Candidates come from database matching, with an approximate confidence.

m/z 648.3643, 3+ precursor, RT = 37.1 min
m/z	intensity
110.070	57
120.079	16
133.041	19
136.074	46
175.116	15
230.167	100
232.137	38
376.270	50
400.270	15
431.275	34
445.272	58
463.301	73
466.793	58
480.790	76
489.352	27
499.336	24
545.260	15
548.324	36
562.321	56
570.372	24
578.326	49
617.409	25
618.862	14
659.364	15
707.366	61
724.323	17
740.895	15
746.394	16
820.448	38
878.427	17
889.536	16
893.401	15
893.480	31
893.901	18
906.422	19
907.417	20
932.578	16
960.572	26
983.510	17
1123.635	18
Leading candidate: [TMT6plex]-K[TMT6plex]GASSAYLEN[Deamidated]SK[TMT6plex], probability 99%
PTMs: a TMT 6/10/11-plex tag on the N-terminus, a TMT 6/10/11-plex tag on K1, deamidation on N10 and a TMT 6/10/11-plex tag on K12; Precursor mass error: -13.8 ppm; Intensity explained: 56%; Bonds covered: 7 of 11; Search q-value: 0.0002; From protein: Ubiquitin-protein ligase E3A (Ube3a, O08759); Protein positions: 88-99; Species: Mus musculus; Observed mass: 1942.071 Da
Marked peaks: 376.270 (y1), 463.301 (y2), 578.326 (y3), 707.366 (y4), 820.448 (y5), 983.510 (y6), 889.536 (b5), 445.272 (b5++), 960.572 (b6), 480.790 (b6++), 1123.635 (b7), 562.321 (b7++), 618.862 (b8++), 740.895 (b10++), 932.578 (a6), 136.074 (imm. Y), 230.167 (tag ion)

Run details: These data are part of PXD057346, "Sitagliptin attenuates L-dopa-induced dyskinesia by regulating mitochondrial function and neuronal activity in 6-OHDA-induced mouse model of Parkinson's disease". The biological source of the sample is Mus musculus. The sample: run type: fraction series; material: striatum; mixed conditions: vehicle + L-dopa and sitagliptin + L-dopa; fraction: fraction 01. Enzyme used for proteolysis: trypsin. The measurements used Orbitrap Exploris 240 as the mass spectrometer and HCD for fragmentation.